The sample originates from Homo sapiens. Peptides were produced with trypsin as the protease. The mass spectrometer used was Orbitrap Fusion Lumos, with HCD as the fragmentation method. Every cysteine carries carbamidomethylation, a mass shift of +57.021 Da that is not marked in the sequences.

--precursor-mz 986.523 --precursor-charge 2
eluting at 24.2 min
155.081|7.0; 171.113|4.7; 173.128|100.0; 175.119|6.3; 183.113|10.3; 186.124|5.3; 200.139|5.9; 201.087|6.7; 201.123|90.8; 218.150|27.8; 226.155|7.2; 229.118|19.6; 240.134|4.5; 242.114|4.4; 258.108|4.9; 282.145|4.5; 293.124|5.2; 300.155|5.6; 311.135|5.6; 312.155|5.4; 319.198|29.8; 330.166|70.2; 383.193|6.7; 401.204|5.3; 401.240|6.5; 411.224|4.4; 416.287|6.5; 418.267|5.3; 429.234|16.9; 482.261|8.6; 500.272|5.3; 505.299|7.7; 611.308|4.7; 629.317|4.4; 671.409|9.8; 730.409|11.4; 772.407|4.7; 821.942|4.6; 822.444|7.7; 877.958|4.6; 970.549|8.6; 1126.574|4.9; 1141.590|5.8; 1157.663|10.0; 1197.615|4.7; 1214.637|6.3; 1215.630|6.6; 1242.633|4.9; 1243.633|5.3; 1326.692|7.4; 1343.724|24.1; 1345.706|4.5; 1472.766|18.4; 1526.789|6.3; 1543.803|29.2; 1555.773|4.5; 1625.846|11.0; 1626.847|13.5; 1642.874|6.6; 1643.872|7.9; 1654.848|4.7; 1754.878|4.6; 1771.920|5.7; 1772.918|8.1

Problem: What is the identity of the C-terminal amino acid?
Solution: Lysine, i.e. K.

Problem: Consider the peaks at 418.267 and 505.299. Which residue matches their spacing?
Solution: Gap 87.032: serine (S), residue mass 87.032.

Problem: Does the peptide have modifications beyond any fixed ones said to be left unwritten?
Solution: Modifications to report: none.

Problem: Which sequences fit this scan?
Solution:
  TVEVAEGEAVRTPQSVTAK	99%

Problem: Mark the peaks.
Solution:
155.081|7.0 unassigned; 171.113|4.7 int VA; 173.128|100.0 a2+; 175.119|6.3 unassigned; 183.113|10.3 b2-H2O+; 186.124|5.3 unassigned; 200.139|5.9 y2-H2O+; 201.087|6.7 int AE; 201.123|90.8 b2+; 218.150|27.8 y2+; 226.155|7.2 unassigned; 229.118|19.6 int VE; 240.134|4.5 unassigned; 242.114|4.4 unassigned; 258.108|4.9 int AEG; 282.145|4.5 int EVA-H2O; 293.124|5.2 unassigned; 300.155|5.6 int EVA; 311.135|5.6 unassigned; 312.155|5.4 b3-H2O+; 319.198|29.8 y3+; 330.166|70.2 b3+; 383.193|6.7 unassigned; 401.204|5.3 unassigned; 401.240|6.5 y4-NH3+; 411.224|4.4 b4-H2O+; 416.287|6.5 unassigned; 418.267|5.3 y4+; 429.234|16.9 b4+; 482.261|8.6 b5-H2O+; 500.272|5.3 b5+; 505.299|7.7 y5+; 611.308|4.7 b6-H2O+; 629.317|4.4 b6+; 671.409|9.8 unassigned; 730.409|11.4 y7+; 772.407|4.7 y15++; 821.942|4.6 y16++; 822.444|7.7 y16++ iso1; 877.958|4.6 b17++; 970.549|8.6 unassigned; 1126.574|4.9 unassigned; 1141.590|5.8 b11+; 1157.663|10.0 y11+; 1197.615|4.7 unassigned; 1214.637|6.3 a12+; 1215.630|6.6 a12+ iso1; 1242.633|4.9 b12+; 1243.633|5.3 b12+ iso1; 1326.692|7.4 y13-NH3+; 1343.724|24.1 y13+; 1345.706|4.5 unassigned; 1472.766|18.4 y14+; 1526.789|6.3 y15-NH3+; 1543.803|29.2 y15+; 1555.773|4.5 unassigned; 1625.846|11.0 y16-NH3+; 1626.847|13.5 y16-NH3+ iso1; 1642.874|6.6 y16+; 1643.872|7.9 y16+ iso1; 1654.848|4.7 unassigned; 1754.878|4.6 b17+; 1771.920|5.7 y17+; 1772.918|8.1 y17+ iso1

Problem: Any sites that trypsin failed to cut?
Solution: Missed sites: 1, after R11.

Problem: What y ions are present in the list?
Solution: y2, y3, y4, y5, y7, y11, y13, y14, y15, y16 and y17.

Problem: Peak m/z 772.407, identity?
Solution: The ion at m/z 772.407 is y15++, corresponding to the last 15 residues (AEGEAVRTPQSVTAK), charge 2+.